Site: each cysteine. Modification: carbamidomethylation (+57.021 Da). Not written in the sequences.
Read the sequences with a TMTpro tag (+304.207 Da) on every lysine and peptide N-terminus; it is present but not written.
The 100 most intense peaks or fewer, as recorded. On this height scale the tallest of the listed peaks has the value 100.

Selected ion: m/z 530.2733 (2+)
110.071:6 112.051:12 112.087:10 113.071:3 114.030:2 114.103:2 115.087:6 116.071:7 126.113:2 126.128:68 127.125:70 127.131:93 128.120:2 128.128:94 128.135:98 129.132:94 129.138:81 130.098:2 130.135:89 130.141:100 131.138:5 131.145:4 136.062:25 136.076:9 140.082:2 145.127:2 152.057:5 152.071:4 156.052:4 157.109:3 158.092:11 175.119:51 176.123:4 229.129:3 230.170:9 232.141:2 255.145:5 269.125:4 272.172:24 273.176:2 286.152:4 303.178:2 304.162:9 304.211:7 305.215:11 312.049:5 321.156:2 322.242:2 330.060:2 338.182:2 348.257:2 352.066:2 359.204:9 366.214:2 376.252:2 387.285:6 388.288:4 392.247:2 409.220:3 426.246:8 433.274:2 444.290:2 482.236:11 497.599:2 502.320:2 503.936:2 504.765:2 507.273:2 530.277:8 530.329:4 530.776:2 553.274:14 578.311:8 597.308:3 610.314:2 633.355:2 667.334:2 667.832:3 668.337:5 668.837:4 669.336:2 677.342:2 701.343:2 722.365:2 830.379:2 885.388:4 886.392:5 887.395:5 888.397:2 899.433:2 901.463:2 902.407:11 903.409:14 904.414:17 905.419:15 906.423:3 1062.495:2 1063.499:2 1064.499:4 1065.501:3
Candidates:
1. SDAGSYR: 99%
Modified residues: only the fixed ones | Formula: C38[13C]7H71N11[15N]2O16 | Calculated monoisotopic mass: 1058.5317 Da | Matched intensity: 73% | Bond coverage: 5 of 6 | Neutral mass: 1058.532 Da
Peak identities:
ion	m/z
reporter	130.141
reporter	128.135
reporter	128.128
reporter	129.132
reporter	127.131
reporter	130.135
reporter	129.138
reporter	127.125
reporter	126.128
y1	175.119
y5	553.274
y4	482.236
intact tag	305.215
y1-NH3	158.092
imm(R-NH3)	112.087
imm(Y)	136.076
precursor++	530.277
b3	578.311
reporter	131.138
y1 isotope	176.123
reporter	131.145
y1-H2O	157.109
b2	507.273
precursor++ isotope	530.776
b1	392.247
y2	338.182
y2-NH3	321.156
b5	722.365

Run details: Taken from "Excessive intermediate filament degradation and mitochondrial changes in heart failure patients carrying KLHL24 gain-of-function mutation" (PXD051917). The analysed material came from Homo sapiens. The digest was prepared with trypsin. Measured on Orbitrap Exploris 480 (HCD).